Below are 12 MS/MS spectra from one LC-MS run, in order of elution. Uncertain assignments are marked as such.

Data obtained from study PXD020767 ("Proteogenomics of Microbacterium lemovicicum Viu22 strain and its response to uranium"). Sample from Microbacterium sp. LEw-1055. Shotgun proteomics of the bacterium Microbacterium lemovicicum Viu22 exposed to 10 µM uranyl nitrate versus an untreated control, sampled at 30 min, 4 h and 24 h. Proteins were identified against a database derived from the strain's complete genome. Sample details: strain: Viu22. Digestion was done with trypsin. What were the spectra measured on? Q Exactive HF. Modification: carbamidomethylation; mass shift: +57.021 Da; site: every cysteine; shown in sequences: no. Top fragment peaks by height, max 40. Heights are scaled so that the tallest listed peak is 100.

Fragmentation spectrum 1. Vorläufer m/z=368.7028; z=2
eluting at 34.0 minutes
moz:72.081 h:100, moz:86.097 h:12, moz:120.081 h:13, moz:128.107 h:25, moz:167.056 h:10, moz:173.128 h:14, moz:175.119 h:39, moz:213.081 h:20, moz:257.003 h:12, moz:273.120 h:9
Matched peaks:
86.097 → imm. L/I
120.081 → imm. F
273.120 → b4
Proposed peptide: GGASFLGK
Probability: 35%

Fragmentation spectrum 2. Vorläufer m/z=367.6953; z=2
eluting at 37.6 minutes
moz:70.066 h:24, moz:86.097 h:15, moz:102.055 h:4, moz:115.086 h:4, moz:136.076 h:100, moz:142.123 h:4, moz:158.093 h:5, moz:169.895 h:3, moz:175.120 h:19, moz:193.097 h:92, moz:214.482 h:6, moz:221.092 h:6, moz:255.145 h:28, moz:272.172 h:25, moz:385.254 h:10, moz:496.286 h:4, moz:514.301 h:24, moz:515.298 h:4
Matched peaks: -
Proposed peptide: unknown

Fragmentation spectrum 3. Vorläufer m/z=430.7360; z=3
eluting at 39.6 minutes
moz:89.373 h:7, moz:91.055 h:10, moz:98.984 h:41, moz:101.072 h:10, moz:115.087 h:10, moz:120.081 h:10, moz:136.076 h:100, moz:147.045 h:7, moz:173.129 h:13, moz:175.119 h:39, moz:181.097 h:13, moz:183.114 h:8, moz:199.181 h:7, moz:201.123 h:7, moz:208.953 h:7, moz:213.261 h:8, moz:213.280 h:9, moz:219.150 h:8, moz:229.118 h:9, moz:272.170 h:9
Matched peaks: -
Proposed peptide: not identified

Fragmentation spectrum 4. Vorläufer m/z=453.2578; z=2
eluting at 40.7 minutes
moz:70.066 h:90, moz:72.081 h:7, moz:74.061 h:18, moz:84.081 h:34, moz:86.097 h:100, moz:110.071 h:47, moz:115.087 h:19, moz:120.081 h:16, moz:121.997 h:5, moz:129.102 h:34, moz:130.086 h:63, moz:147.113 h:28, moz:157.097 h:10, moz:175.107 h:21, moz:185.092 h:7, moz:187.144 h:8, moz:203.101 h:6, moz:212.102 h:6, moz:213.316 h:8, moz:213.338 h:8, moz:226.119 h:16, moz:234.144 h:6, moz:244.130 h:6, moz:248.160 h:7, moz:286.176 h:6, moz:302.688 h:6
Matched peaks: -
Proposed peptide: unknown

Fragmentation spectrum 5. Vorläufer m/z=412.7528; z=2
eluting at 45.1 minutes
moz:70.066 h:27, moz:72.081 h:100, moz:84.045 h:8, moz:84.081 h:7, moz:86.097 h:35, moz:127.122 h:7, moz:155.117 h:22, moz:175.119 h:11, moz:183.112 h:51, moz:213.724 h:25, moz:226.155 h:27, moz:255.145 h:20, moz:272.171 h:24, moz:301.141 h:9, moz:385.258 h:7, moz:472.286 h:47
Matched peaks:
70.066 → imm. P
86.097 → imm. L/I
175.119 → y1
255.145 → y2-NH3
272.171 → y2
385.258 → y3
Proposed peptide: LATPGLPR
Probability: 60%

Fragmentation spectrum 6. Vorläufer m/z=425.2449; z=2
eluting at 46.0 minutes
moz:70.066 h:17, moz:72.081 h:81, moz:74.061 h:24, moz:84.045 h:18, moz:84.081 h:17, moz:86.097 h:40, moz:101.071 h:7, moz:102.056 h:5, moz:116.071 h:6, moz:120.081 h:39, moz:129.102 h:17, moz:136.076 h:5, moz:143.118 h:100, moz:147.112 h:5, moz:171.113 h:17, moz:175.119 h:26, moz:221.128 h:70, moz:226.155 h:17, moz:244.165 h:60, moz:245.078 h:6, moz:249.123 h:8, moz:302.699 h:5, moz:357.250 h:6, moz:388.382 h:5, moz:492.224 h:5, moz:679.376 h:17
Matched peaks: -
Proposed peptide: unidentified

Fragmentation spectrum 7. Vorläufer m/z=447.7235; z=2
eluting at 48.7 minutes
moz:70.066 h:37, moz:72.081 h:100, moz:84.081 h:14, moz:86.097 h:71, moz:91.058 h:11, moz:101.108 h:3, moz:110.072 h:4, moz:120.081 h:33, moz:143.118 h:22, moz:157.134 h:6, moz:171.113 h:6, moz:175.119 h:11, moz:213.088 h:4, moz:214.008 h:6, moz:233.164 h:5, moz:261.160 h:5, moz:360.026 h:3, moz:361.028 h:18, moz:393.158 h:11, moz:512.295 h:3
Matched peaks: -
Proposed peptide: no reliable match

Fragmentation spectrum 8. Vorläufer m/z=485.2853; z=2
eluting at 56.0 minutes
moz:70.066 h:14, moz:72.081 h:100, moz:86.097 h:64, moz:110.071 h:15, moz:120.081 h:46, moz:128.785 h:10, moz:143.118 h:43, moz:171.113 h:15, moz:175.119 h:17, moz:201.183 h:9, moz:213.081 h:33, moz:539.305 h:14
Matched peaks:
72.081 → imm. V
86.097 → imm. L/I
110.071 → imm. H
120.081 → imm. F
143.118 → a2
171.113 → b2
175.119 → y1
539.305 → y4
Proposed peptide: VALFNIHR
Probability: 55%

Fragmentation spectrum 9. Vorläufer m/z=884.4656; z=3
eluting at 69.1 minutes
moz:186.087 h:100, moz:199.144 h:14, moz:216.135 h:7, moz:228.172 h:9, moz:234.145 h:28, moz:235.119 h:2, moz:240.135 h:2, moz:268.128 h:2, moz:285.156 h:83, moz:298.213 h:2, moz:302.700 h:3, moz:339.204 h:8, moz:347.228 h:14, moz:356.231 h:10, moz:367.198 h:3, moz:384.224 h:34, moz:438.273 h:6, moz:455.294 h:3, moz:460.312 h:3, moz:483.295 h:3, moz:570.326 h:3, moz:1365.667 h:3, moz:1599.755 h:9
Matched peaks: -
Proposed peptide: unassigned

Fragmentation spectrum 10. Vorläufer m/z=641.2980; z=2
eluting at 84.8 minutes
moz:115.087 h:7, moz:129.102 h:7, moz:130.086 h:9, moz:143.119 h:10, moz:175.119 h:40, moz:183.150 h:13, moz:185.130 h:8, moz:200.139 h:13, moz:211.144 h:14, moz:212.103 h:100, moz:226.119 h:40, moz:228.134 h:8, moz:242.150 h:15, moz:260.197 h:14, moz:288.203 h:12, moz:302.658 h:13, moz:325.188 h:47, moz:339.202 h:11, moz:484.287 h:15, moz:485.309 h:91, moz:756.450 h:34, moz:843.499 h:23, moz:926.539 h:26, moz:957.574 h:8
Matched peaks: -
Proposed peptide: unassigned

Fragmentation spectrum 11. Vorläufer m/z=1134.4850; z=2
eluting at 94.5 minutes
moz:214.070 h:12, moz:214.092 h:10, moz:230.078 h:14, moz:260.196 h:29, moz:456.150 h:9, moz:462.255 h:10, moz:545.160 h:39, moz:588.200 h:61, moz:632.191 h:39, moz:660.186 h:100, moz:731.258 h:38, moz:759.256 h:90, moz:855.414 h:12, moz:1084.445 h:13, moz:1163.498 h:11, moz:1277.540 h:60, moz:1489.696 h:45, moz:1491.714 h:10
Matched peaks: -
Proposed peptide: none found

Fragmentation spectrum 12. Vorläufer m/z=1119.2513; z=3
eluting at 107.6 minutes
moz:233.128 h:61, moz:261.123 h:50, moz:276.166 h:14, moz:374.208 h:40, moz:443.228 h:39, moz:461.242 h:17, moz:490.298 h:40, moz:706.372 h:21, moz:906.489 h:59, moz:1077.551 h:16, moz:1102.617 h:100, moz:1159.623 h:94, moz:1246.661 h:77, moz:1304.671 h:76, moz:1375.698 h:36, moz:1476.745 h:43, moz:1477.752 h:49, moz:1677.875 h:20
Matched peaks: -
Proposed peptide: no peptide assigned
Some peaks fit a peptide that may have been co-isolated: KELSSSASTSVNLPYLSLTESGPVSLSETITR, 3+, precursor 1118.58. Ions: y2 276.166, y4 490.298, y6 706.372, y8 906.489, y10 1102.617, y12 1246.661, b13 1304.671, y13 1375.698, y14 1476.745, b16 1677.875